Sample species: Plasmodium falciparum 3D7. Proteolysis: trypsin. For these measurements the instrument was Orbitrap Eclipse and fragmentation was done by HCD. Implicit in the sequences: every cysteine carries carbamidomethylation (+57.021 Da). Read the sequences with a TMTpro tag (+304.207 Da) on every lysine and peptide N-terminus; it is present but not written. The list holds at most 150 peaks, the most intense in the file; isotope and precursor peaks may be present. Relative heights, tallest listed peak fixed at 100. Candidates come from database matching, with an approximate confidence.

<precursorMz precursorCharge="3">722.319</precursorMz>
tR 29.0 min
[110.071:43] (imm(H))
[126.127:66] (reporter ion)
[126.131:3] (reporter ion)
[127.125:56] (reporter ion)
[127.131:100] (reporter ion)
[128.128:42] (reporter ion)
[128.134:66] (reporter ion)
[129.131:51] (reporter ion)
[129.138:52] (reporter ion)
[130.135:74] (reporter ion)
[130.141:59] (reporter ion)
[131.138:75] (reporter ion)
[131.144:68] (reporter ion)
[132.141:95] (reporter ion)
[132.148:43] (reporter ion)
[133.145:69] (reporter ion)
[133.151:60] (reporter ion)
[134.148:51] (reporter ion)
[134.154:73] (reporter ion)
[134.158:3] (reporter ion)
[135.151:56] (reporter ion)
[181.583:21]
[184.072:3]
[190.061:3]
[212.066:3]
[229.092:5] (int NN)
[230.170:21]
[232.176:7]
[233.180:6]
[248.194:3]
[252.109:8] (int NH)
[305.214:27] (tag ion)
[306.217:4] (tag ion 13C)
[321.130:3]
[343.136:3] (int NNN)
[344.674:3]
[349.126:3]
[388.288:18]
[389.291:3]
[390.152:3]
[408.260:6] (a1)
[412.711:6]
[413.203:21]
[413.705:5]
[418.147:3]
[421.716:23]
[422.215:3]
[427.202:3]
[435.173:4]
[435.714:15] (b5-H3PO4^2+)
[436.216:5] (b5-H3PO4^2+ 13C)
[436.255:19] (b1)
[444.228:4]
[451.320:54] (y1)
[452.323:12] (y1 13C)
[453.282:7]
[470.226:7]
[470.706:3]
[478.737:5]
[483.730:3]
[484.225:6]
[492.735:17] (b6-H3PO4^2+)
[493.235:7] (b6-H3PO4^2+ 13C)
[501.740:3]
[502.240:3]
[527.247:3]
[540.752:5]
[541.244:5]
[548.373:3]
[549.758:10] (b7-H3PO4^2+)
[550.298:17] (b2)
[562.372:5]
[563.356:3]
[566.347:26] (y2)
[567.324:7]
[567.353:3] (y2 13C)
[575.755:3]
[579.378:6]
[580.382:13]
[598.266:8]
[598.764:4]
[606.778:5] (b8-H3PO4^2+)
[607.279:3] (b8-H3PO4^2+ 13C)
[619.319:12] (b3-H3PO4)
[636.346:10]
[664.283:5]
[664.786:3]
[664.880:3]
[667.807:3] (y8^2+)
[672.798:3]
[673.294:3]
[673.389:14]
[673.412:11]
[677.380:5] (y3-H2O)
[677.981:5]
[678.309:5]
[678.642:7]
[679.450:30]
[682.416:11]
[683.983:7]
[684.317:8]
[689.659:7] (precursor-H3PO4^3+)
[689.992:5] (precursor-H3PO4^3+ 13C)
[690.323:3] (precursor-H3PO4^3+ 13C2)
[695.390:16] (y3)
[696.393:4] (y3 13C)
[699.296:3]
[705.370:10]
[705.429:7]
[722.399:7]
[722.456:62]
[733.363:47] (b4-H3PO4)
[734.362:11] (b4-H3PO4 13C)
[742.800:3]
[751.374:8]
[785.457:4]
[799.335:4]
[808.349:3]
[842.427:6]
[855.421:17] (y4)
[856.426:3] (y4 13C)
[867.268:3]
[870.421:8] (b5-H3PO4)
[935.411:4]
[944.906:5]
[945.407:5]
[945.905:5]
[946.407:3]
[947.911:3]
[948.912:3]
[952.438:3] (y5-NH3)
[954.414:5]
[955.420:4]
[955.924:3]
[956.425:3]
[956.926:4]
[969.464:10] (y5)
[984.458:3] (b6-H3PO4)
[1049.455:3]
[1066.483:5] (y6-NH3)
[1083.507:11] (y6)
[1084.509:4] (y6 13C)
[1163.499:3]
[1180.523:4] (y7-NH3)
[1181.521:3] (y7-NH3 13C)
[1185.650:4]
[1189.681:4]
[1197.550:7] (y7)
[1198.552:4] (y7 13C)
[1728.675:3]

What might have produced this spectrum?
MNS(+79.97)NHNNNCEDK 99%